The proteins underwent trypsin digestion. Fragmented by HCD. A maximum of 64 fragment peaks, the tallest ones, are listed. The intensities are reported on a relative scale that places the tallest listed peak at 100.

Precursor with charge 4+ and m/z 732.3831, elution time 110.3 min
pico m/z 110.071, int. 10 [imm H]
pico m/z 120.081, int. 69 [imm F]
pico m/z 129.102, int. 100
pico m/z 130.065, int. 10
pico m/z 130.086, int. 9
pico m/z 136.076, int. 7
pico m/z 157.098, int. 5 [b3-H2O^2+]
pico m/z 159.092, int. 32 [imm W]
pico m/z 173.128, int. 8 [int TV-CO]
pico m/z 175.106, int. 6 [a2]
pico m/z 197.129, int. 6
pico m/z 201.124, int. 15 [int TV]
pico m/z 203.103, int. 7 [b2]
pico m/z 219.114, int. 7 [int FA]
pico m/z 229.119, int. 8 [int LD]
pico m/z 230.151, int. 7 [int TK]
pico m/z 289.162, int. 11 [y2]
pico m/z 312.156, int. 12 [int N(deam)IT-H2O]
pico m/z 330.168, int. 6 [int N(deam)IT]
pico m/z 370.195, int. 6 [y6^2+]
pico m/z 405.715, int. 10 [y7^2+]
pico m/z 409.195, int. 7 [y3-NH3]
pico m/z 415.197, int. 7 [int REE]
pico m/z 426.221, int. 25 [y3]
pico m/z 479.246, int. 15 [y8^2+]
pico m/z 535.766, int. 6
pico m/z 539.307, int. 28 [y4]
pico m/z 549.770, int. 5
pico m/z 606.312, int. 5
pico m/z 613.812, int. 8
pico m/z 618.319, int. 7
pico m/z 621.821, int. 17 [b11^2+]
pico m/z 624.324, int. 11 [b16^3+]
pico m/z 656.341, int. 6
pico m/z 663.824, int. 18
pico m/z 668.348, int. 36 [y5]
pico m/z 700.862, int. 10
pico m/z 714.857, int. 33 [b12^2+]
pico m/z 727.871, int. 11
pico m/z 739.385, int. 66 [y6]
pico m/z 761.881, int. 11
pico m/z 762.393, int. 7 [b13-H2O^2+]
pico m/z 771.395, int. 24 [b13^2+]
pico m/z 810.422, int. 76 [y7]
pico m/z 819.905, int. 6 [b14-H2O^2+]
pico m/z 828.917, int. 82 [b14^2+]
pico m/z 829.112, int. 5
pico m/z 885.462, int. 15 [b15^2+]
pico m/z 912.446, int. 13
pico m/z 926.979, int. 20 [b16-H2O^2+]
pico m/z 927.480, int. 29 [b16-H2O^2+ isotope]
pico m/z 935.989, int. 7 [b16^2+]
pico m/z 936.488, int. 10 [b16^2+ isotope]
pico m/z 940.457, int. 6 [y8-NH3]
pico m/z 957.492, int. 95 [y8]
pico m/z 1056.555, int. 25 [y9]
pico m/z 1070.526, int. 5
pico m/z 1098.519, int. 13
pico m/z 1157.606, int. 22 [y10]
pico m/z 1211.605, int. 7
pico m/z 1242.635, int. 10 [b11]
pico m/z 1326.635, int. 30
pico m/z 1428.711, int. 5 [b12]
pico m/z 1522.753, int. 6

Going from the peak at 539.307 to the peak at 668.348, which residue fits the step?
The interval measures 129.041 and matches glutamate (E), residue mass 129.043.

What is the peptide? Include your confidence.
* TTKPLDREETAWLN(deam)ITVFAAEIHNR - 98%

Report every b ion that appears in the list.
b2, b11, b12, b13, b14, b15 and b16.